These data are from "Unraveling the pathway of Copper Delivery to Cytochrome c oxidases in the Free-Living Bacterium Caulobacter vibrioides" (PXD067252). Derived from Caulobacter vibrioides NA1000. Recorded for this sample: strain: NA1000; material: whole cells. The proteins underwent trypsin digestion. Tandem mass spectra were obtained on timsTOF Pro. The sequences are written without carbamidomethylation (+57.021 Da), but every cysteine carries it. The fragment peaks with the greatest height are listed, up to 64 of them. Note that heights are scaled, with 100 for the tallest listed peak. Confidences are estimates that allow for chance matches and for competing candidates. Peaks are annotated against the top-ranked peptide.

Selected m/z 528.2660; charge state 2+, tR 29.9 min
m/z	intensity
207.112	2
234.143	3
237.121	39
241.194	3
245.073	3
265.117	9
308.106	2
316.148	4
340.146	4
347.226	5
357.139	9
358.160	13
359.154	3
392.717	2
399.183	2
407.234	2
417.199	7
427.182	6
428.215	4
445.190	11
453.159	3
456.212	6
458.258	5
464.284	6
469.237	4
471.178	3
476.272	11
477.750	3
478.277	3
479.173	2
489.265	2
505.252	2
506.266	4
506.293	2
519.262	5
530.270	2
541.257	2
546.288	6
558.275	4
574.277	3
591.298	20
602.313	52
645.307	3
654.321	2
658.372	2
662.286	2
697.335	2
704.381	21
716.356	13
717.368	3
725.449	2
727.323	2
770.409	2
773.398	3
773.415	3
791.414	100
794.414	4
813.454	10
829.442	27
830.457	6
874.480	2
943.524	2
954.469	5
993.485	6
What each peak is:
m/z 234.143: y(2) +SK
m/z 347.226: y(3) +L
m/z 476.272: y(4) +E
m/z 591.298: y(5) +D
m/z 704.381: y(6) +L
m/z 791.414: y(7) +S
m/z 954.469: y(8) +Y
m/z 477.750: y(8)²⁺
m/z 265.117: b(2) +TY
m/z 458.258: y(4)-H2O
m/z 574.277: y(5)-NH3
m/z 773.398: y(7)-H2O
m/z 469.237: y(8)-NH3²⁺
m/z 237.121: a(2)
m/z 519.262: precursor-H2O²⁺
m/z 316.148: int SLD
m/z 358.160: int LDE
m/z 445.190: int SLDE
Top candidate: TYSLDELSK
ID confidence: near certain
Modified residues: none
Chemical formula: C46H74N10O18
Calculated mass: 1054.5183 Da
Error: -0.8 ppm
Bonds covered: 7 of 8
Source protein: Type I secretion protein CdzA, transmembrane ATPase/peptidase (cdzA, A0A0H3C646)
Protein positions: 135-143
Neutral mass: 1054.517 Da
Residues the ladder does not order: S8-K9